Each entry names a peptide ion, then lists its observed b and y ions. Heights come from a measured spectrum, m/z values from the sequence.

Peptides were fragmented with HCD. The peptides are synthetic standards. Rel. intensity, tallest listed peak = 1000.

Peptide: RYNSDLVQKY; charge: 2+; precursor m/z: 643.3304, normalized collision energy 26
```text
[182.081,60] "y1",
[310.176,420] "y2",
[318.640,10] "b5^2",
[375.182,30] "b6^2",
[424.717,70] "b7^2",
[434.215,10] "b3",
[438.235,130] "y3",
[488.746,20] "b8^2",
[537.303,30] "y4",
[552.793,40] "b9^2",
[636.274,290] "b5",
[650.387,70] "y5",
[749.358,380] "b6",
[848.426,840] "b7",
[976.485,1000] "b8",
[1104.580,40] "b9"
```

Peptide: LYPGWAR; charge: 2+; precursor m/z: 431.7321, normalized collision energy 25
```text
[175.119,10] "y1",
[277.155,100] "b2",
[293.658,1000] "y5^2",
[375.190,30] "y6^2",
[432.235,40] "y3",
[489.257,100] "y4",
[586.310,860] "y5",
[749.373,10] "y6"
```

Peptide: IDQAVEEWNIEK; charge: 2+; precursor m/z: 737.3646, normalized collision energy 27
```text
[147.113,110] "y1",
[229.118,190] "b2",
[276.155,150] "y2",
[357.177,420] "b3",
[389.239,80] "y3",
[428.214,360] "b4",
[503.282,210] "y4",
[527.282,120] "b5",
[623.309,80] "y10^2",
[656.325,20] "b6",
[680.823,30] "y11^2",
[689.362,280] "y5",
[785.368,30] "b7",
[818.404,310] "y6",
[947.447,1000] "y7",
[971.447,40] "b8",
[1046.515,720] "y8",
[1085.490,40] "b9",
[1117.552,530] "y9",
[1198.574,20] "b10",
[1245.611,100] "y10",
[1327.616,10] "b11",
[1360.638,170] "y11"
```

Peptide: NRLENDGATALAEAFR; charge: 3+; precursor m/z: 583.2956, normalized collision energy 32
```text
[175.119,80] "y1",
[271.151,40] "b2",
[314.164,20] "b5^2",
[322.187,70] "y2",
[353.698,40] "y6^2",
[371.678,40] "b6^2",
[384.235,30] "b3",
[393.224,200] "y3",
[400.188,70] "b7^2",
[435.707,50] "b8^2",
[486.231,120] "b9^2",
[513.278,100] "b4",
[521.749,40] "b10^2",
[522.267,430] "y4",
[578.291,10] "b11^2",
[593.304,1000] "y5",
[627.321,60] "b5",
[706.388,710] "y6",
[742.348,160] "b6",
[777.425,340] "y7",
[799.369,280] "b7",
[870.406,330] "b8",
[878.473,200] "y8",
[949.510,20] "y9",
[971.454,70] "b9",
[1006.532,10] "y10",
[1042.491,230] "b10",
[1155.575,10] "b11"
```

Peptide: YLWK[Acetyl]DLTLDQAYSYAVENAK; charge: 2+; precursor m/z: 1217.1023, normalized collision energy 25
```text
[218.150,90] "y2",
[277.155,30] "b2",
[332.193,150] "y3",
[461.235,440] "y4",
[463.234,150] "b3",
[560.304,200] "y5",
[631.341,310] "y6",
[633.340,240] "b4",
[748.366,330] "b5",
[794.404,220] "y7",
[861.451,320] "b6",
[881.436,490] "y8",
[962.498,290] "b7",
[985.989,150] "y17^2",
[1044.500,510] "y9",
[1075.582,130] "b8",
[1079.029,560] "y18^2",
[1115.537,380] "y10",
[1190.609,180] "b9",
[1243.595,340] "y11",
[1318.668,80] "b10",
[1358.622,1000] "y12",
[1389.705,190] "b11",
[1471.706,500] "y13",
[1572.754,620] "y14",
[1685.838,170] "y15",
[1800.865,240] "y16"
```

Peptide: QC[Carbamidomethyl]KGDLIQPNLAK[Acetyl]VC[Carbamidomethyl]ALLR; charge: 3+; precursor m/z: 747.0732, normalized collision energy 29
```text
[175.119,160] "y1",
[288.203,120] "y2",
[289.096,30] "b2",
[401.287,80] "y3",
[451.268,60] "y7^2",
[472.237,130] "b8^2",
[472.324,170] "y4",
[486.787,50] "y8^2",
[543.329,30] "y9^2",
[577.785,90] "b10^2",
[632.355,730] "y5",
[634.327,80] "b11^2",
[648.876,910] "y11^2",
[702.324,130] "b6",
[712.906,20] "y12^2",
[731.423,880] "y6",
[754.898,30] "b13^2",
[815.408,290] "b7",
[901.529,980] "y7",
[943.467,340] "b8",
[972.566,1000] "y8",
[1085.650,280] "y9",
[1154.562,30] "b10",
[1199.693,130] "y10",
[1296.746,830] "y11",
[1338.683,70] "b12"
```

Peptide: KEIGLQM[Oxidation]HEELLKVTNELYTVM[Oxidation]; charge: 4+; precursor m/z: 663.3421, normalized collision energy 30
```text
[166.053,1000] "y1",
[265.122,140] "y2",
[366.169,20] "y3",
[371.229,20] "b3",
[477.247,10] "b8^2",
[541.334,10] "b5",
[541.769,40] "b9^2",
[606.290,40] "b10^2",
[607.310,10] "y10^2",
[663.852,240] "y11^2",
[670.351,60] "b17^3",
[708.045,100] "b18^3",
[719.374,90] "b12^2",
[762.400,50] "b19^3",
[783.421,30] "b13^2",
[796.082,30] "b20^3",
[832.956,30] "b14^2",
[883.479,20] "b15^2",
[940.501,20] "b16^2",
[1005.022,50] "b17^2",
[1061.564,100] "b18^2",
[1143.096,20] "b19^2",
[1193.620,20] "b20^2"
```

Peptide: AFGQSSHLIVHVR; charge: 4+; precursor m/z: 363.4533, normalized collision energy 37
```text
[175.119,550] "y1",
[206.127,170] "y3^2",
[219.113,30] "b2",
[255.661,50] "y4^2",
[274.187,300] "y2",
[291.852,30] "y7^3",
[368.745,10] "y6^2",
[411.246,600] "y3",
[437.275,110] "y7^2",
[480.791,20] "y8^2",
[510.315,740] "y4",
[524.307,30] "y9^2",
[623.399,1000] "y5",
[736.483,790] "y6",
[873.542,110] "y7",
[960.574,50] "y8",
[1047.606,50] "y9"
```

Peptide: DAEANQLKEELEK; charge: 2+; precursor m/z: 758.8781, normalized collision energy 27
```text
[147.113,600] "y1",
[187.071,582] "b2",
[276.155,418] "y2",
[316.114,709] "b3",
[387.151,291] "b4",
[389.239,291] "y3",
[501.194,127] "b5",
[508.785,36] "y8^2",
[518.282,236] "y4",
[564.762,91] "b10^2",
[565.806,291] "y9^2",
[601.325,1000] "y10^2",
[621.304,36] "b11^2",
[629.253,200] "b6",
[647.325,382] "y5",
[665.846,636] "y11^2",
[701.365,782] "y12^2",
[742.337,382] "b7",
[775.420,563] "y6",
[888.504,473] "y7",
[999.474,218] "b9",
[1016.562,273] "y8",
[1128.517,291] "b10",
[1130.605,491] "y9",
[1201.642,345] "y10",
[1241.601,182] "b11",
[1330.685,91] "y11",
[1370.643,291] "b12"
```

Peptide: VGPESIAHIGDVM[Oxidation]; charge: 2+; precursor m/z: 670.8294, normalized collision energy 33
```text
[157.097,70] "b2",
[166.053,1000] "y1",
[254.150,50] "b3",
[265.122,340] "y2",
[380.149,40] "y3",
[383.193,70] "b4",
[437.170,130] "y4",
[470.225,20] "b5",
[538.772,70] "b11^2",
[550.254,170] "y5",
[592.784,650] "y11^2",
[621.295,130] "y12^2",
[654.346,10] "b7",
[687.313,210] "y6",
[758.350,340] "y7",
[791.405,80] "b8",
[871.434,160] "y8",
[904.489,80] "b9",
[958.466,450] "y9",
[961.510,20] "b10",
[1076.537,250] "b11",
[1087.509,180] "y10",
[1175.605,80] "b12",
[1184.562,50] "y11",
[1241.583,90] "y12"
```

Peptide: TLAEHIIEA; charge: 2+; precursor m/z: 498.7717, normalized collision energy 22
```text
[215.139,610] "b2",
[219.098,250] "y2",
[286.176,50] "b3",
[332.182,40] "y3",
[333.184,50] "b6^2",
[389.727,100] "b7^2",
[448.248,30] "y8^2",
[454.248,570] "b8^2",
[552.278,50] "b5",
[582.325,30] "y5",
[665.362,300] "b6",
[711.367,60] "y6",
[778.446,710] "b7",
[782.404,1000] "y7",
[895.488,40] "y8",
[907.488,280] "b8"
```

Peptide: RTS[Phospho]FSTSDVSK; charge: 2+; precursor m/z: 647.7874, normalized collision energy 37
```text
[147.113,510] "y1",
[234.145,1000] "y2",
[258.156,160] "b2",
[333.213,260] "y3",
[448.240,60] "y4",
[535.272,50] "y5",
[572.223,20] "b4",
[636.320,30] "y6",
[659.255,40] "b5",
[723.352,60] "y7",
[870.420,50] "y8",
[962.362,450] "b8",
[1061.430,60] "b9"
```

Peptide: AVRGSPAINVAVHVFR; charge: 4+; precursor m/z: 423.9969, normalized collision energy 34
```text
[171.113,140] "b2",
[175.119,330] "y1",
[236.137,60] "b5^2",
[279.661,580] "y4^2",
[284.664,520] "b6^2",
[320.182,70] "b7^2",
[322.187,200] "y2",
[327.214,110] "b3",
[329.195,180] "y5^2",
[352.210,10] "y9^3",
[364.714,290] "y6^2",
[384.235,50] "b4",
[408.240,40] "y11^3",
[414.248,180] "y7^2",
[421.256,350] "y3",
[471.267,830] "b5",
[527.811,30] "y9^2",
[558.315,620] "y4",
[568.320,70] "b6",
[639.357,1000] "b7",
[657.383,350] "y5",
[728.420,610] "y6",
[752.441,40] "b8",
[827.489,100] "y7",
[866.484,30] "b9",
[941.532,80] "y8"
```